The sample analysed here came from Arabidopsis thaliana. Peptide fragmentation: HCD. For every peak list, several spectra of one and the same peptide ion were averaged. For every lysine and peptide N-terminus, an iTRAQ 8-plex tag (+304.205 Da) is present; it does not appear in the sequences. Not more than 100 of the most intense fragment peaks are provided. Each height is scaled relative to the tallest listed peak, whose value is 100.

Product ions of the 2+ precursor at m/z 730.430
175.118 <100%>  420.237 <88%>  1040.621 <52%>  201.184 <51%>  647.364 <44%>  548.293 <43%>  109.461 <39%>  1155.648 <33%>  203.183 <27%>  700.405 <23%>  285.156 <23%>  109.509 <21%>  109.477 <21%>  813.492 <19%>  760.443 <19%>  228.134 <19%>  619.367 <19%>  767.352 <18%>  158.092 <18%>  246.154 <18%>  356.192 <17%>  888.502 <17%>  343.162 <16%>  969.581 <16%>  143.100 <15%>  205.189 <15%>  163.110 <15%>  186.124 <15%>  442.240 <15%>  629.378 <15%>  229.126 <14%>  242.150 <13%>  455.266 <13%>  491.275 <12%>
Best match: DAGVIAGLNVAR
Conf.: 99%
Modified residues: only the fixed ones
Molecular formula: C56[13C]7H110N19[15N]O19
Calculated mass: 1458.8461 Da
Intensity explained: 67%
Cleavages seen: 9 of 11
Residues whose order the peaks leave open: L8-V10
Marked peaks: [(158.092, "y(1)-17"), (175.118, "y(1)"), (228.134, "internal-LN"), (229.126, "y(2)-17"), (242.150, "internal-IAG"), (246.154, "y(2)"), (285.156, "internal-GLN"), (356.192, "internal-AGLN"), (420.237, "b(1)"), (442.240, "y(4)-17"), (491.275, "b(2)"), (548.293, "b(3)"), (619.367, "a(4)"), (629.378, "y(6)"), (647.364, "b(4)"), (700.405, "y(7)"), (760.443, "b(5)"), (813.492, "y(8)"), (888.502, "b(7)"), (969.581, "y(10)"), (1040.621, "y(11)")]